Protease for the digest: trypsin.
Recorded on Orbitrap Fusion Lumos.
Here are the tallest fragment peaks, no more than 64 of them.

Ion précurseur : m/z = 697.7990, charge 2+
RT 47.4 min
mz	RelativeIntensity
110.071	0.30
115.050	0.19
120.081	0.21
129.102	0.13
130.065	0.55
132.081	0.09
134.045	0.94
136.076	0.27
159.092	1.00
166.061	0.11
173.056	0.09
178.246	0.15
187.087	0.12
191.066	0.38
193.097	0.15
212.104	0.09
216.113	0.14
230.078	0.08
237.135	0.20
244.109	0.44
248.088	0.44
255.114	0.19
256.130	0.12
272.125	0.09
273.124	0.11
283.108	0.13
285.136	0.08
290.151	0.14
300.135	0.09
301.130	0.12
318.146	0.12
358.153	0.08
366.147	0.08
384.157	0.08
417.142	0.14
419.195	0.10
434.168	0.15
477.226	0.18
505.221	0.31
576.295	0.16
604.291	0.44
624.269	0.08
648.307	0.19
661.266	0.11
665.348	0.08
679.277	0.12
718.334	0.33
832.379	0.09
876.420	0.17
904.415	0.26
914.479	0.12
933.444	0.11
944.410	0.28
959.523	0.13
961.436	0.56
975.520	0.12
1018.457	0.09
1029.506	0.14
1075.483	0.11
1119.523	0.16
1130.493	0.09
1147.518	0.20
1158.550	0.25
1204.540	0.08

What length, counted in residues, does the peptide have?
Residues: 12.

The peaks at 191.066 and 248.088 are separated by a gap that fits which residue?
Spacing 57.022 -> glycine (G), residue mass 57.021.

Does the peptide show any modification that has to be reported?
Nope.

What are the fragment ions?
110.071: imm H
115.050: int(GG)
120.081: imm F
134.045: y1+
136.076: imm Y
159.092: imm W
173.056: y2-H2O+
191.066: y2+
193.097: a2+
216.113: int(WG-CO)
230.078: y3-H2O+
237.135: int(HV)
244.109: int(WG)
248.088: y3+
285.136: int(FH)
301.130: int(NW)
358.153: int(NWG)
434.168: y4+
477.226: a4+
505.221: b4+
576.295: a5+
604.291: b5+
718.334: b6+
876.420: a7+
904.415: b7+
933.444: a8+
944.410: b8-NH3+
961.436: b8+
1119.523: a9+
1130.493: b9-NH3+
1147.518: b9+
1204.540: b10+

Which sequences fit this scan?
#1 GYFHVNWGWGGD	0.98

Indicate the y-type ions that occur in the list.
y1, y2, y3 and y4.

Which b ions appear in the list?
b4, b5, b6, b7, b8, b9 and b10.

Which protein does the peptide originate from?
Trypsin (CTM58_04345, A0A2M8TTV5), residues 341 to 352 (other genes whose proteins hold it: 13).